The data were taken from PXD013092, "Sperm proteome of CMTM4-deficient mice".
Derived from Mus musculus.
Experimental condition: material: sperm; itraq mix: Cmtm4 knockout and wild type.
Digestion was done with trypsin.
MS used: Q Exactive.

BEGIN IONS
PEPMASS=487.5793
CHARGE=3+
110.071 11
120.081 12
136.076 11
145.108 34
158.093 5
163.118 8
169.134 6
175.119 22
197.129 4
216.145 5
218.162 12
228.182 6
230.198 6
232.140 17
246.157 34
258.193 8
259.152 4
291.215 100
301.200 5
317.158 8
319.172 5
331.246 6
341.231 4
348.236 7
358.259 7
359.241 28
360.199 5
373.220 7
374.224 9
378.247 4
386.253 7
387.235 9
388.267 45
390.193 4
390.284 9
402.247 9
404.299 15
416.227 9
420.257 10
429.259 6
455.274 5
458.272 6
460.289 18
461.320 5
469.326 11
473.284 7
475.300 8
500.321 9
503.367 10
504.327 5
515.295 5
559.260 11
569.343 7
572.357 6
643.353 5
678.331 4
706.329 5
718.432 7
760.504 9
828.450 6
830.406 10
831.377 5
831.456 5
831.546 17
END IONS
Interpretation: (+144.10)-NADGGFATYEK(+144.10)
Conf.: almost certain, 99%
Close rivals: n/a
Formula: C59[13C]6H97N15[15N]2O21 | Theoretical neutral mass: 1459.7187 Da | Precursor error: -1.8 ppm | Share of listed intensity explained: 28% | Cleavages seen: 5 of 10 | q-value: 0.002 | Source protein: Lanosterol synthase (Lss, Q8BLN5) | Protein positions: 496-506 | Order taken from the database: A2-G5, A7-Y9
Fragment annotation: 291.215 y1; 420.257 y2; 259.152 b1; 559.260 b5; 706.329 b6; 402.247 y2-H2O; 678.331 a6; 120.081 imm(F); 136.076 imm(Y); 145.108 cleaved tag